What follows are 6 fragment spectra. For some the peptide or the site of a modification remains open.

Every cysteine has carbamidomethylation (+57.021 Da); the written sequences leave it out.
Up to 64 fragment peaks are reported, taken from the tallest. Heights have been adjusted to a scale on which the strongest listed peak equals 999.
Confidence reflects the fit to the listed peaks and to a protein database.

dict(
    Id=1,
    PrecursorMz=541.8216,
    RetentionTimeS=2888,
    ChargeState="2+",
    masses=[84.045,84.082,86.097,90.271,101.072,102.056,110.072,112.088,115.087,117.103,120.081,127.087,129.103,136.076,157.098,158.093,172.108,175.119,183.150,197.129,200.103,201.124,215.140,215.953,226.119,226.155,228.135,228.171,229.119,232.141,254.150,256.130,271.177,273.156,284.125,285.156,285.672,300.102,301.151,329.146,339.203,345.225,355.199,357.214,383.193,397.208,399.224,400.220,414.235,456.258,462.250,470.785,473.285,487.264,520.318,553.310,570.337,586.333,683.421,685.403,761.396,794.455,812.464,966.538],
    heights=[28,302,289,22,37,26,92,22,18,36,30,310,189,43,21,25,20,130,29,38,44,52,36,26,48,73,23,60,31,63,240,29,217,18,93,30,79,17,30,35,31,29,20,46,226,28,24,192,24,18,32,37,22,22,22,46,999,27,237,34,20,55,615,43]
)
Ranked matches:
* GVQIVVGTPGR | fairly high
PTMs: none; Formula: C47H83N15O14; Theoretical neutral mass: 1081.6244 Da; Explained intensity: 16%
Ions assigned:
175.119	y1
232.141	y2
487.264	y5
586.333	y6
685.403	y7
157.098	b2
285.156	b3
158.093	y1-NH3
129.103	a2
84.045	Q-NH3 immonium
86.097	L/I immonium
101.072	Q immonium
112.088	R-NH3 immonium

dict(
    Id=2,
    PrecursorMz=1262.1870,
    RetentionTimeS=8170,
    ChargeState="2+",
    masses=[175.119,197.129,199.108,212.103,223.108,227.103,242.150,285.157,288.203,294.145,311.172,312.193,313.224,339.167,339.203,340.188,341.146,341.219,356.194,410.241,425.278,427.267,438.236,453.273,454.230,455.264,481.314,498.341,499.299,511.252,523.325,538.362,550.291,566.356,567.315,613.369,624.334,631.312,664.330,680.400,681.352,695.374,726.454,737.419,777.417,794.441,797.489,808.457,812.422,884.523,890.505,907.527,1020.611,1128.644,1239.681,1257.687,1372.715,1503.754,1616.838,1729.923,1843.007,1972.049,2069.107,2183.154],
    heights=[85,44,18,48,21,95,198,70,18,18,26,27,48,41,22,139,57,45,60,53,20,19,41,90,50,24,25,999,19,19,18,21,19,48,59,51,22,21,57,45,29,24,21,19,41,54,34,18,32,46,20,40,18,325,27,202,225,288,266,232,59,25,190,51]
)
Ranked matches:
* GLAVNPEILLMDEPFSALDPLIR | high
PTMs: none; Formula: C115H187N27O34S; Theoretical neutral mass: 2522.3454 Da; Explained intensity: 88%
Ions assigned:
175.119	y1
288.203	y2
498.341	y4
613.369	y5
726.454	y6
797.489	y7
884.523	y8
1128.644	y10
1257.687	y11
1372.715	y12
1503.754	y13
1616.838	y14
1729.923	y15
1843.007	y16
1972.049	y17
2069.107	y18
2183.154	y19
242.150	b3
341.219	b4
455.264	b5
681.352	b7
794.441	b8
907.527	b9
1020.611	b10
481.314	y4-NH3
1239.681	y11-H2O
438.236	b5-NH3
664.330	b7-NH3
777.417	b8-NH3
890.505	b9-NH3
313.224	a4
427.267	a5
199.108	int(PE-CO)
212.103	int(NP)
227.103	int(PE)
285.157	int(AVN)
311.172	int(VNP)
340.188	int(PEI)
341.146	int(NPE)
453.273	int(PEIL)
454.230	int(NPEI)
566.356	int(PEILL)
631.312	int(PFSALD)

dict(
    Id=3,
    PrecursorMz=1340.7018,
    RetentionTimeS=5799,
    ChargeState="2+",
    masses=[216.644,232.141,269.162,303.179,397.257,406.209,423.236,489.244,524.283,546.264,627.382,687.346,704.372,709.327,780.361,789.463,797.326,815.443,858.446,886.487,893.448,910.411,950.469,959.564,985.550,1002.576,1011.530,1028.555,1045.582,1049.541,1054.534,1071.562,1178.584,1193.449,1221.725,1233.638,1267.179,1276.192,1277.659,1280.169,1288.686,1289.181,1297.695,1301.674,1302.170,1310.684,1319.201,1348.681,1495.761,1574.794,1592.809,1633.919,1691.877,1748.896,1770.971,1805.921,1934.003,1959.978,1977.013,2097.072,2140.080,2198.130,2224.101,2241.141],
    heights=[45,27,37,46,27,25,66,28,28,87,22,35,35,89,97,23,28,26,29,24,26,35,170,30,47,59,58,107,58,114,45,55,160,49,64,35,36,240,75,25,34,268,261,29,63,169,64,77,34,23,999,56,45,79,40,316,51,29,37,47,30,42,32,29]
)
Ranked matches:
* GEYHYFIHPISDGVPLVEPELLR | low
Ions assigned:
627.382	y5
1221.725	y11
1633.919	y15
1770.971	y16
797.326	b6
910.411	b7

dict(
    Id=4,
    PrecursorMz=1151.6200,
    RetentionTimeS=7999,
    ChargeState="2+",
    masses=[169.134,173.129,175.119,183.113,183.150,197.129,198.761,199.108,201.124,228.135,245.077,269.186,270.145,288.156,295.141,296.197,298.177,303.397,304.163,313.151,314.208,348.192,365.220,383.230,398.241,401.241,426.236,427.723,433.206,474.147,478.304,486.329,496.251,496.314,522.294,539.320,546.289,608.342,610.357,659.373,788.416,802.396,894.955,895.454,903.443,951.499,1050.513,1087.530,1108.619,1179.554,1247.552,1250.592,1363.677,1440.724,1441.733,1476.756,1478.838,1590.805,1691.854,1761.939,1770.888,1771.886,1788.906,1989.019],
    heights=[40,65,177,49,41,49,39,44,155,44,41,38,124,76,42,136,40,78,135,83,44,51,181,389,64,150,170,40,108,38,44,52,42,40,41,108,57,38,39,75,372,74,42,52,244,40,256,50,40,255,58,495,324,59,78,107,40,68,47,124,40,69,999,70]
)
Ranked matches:
* ISISLPTNLLAEFDEIIEER | high
PTMs: none; Formula: C103H168N24O35; Theoretical neutral mass: 2301.2104 Da; Explained intensity: 81%; Organism: Methanococcus maripaludis
Ions assigned:
175.119	y1
304.163	y2
433.206	y3
546.289	y4
659.373	y5
788.416	y6
903.443	y7
1050.513	y8
1179.554	y9
1250.592	y10
1363.677	y11
1476.756	y12
1590.805	y13
1691.854	y14
1788.906	y15
894.955	y15²⁺
951.499	y16²⁺
1989.019	y17
201.124	b2
314.208	b3
401.241	b4
1770.888	y15-H2O
1771.886	y15-NH3
183.113	b2-H2O
296.197	b3-H2O
383.230	b4-H2O
496.314	b5-H2O
173.129	a2
199.108	int(PT)
228.135	int(NL)
245.077	int(DE)
270.145	int(SIS-H2O)
288.156	int(SIS)
295.141	int(PTN-H2O)
298.177	int(SLP)
313.151	int(PTN)
426.236	int(LPTN)
539.320	int(PTNLL)
610.357	int(PTNLLA)
895.454	y15²⁺ M+1

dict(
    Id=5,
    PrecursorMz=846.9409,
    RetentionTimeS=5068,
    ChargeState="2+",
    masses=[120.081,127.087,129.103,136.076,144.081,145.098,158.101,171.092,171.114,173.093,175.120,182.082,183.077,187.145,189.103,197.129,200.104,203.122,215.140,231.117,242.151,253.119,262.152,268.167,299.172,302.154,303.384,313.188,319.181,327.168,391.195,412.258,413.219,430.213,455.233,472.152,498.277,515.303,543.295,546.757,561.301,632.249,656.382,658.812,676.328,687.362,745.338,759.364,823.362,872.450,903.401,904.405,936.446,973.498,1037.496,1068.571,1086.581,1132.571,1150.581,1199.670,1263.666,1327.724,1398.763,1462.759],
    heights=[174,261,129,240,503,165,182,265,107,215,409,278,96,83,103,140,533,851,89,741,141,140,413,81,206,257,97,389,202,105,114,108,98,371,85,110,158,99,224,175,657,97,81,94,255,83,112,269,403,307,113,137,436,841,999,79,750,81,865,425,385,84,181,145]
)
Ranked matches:
* MVAQLLTLM(+15.99)DGLESR | high
PTMs: oxidation on M9; Formula: C71H125N19O24S2; Theoretical neutral mass: 1691.8586 Da; Explained intensity: 74%
Ions assigned:
175.120	y1
262.152	y2
391.195	y3
561.301	y5
676.328	y6
823.362	y7
936.446	y8
1037.496	y9
1150.581	y10
1263.666	y11
1462.759	y13
231.117	b2
302.154	b3
430.213	b4
543.295	b5
656.382	b6
1132.571	b10
759.364	y7-CH4SO
872.450	y8-CH4SO
973.498	y9-CH4SO
1086.581	y10-CH4SO
1199.670	y11-CH4SO
1327.724	y12-CH4SO
687.362	y12-H2O²⁺
1398.763	y13-CH4SO
203.122	a2
515.303	a5
171.114	int(VA)
187.145	int(LT-CO)
197.129	int(LT-H2O)
200.104	int(AQ)
215.140	int(LT)
242.151	int(QL)
299.172	int(VAQ)
313.188	int(AQL)
412.258	int(VAQL)

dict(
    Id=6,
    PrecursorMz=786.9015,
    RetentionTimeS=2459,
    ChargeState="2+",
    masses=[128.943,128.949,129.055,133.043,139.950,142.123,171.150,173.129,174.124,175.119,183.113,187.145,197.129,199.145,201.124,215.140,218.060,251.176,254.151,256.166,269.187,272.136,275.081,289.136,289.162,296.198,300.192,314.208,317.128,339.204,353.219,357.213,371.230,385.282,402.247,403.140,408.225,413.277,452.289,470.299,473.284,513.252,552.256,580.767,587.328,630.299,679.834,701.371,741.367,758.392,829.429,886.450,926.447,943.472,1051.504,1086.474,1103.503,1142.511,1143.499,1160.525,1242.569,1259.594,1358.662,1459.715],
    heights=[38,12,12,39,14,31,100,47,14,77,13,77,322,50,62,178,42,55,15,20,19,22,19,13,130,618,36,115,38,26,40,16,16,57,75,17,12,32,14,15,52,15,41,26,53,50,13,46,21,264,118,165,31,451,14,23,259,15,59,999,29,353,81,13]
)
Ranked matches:
* ITVVGCGGAGNNAINR | high
PTMs: only the fixed ones; Formula: C63H109N23O22S; Theoretical neutral mass: 1571.7838 Da; Explained intensity: 93%
Ions assigned:
175.119	y1
289.162	y2
402.247	y3
473.284	y4
587.328	y5
701.371	y6
758.392	y7
829.429	y8
886.450	y9
943.472	y10
1103.503	y11
552.256	y11²⁺
1160.525	y12
580.767	y12²⁺
1259.594	y13
630.299	y13²⁺
1358.662	y14
679.834	y14²⁺
1459.715	y15
215.140	b2
314.208	b3
413.277	b4
470.299	b5
272.136	y2-NH3
741.367	y7-NH3
926.447	y10-NH3
1086.474	y11-NH3
1143.499	y12-NH3
1242.569	y13-NH3
197.129	b2-H2O
296.198	b3-H2O
452.289	b5-H2O
187.145	a2
385.282	a4
171.150	int(VV-CO)
173.129	int(TV-CO)
183.113	int(TV-H2O)
199.145	int(VV)
201.124	int(TV)
218.060	int(GC)
256.166	int(VVG)
275.081	int(GCG)
300.192	int(TVV)
317.128	int(VGC)
357.213	int(TVVG)
133.043	C(cam) immonium

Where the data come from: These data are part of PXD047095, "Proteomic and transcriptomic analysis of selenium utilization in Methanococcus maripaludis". Material from Methanococcus maripaludis was analysed. The study asks which genes and proteins of the methanogenic archaeon Methanococcus maripaludis respond to selenium supply. Five replicate cultures grown with selenite (culture 0) were serially passaged eight times in selenium-free medium (cultures 1 to 8), and the proteome and transcriptome of selenium-adequate and selenium-depleted cells were compared. Selenium sources and putative transporter mutants were further tested with a reporter strain. The proteins underwent trypsin digestion. Run on Q Exactive, fragmented with HCD.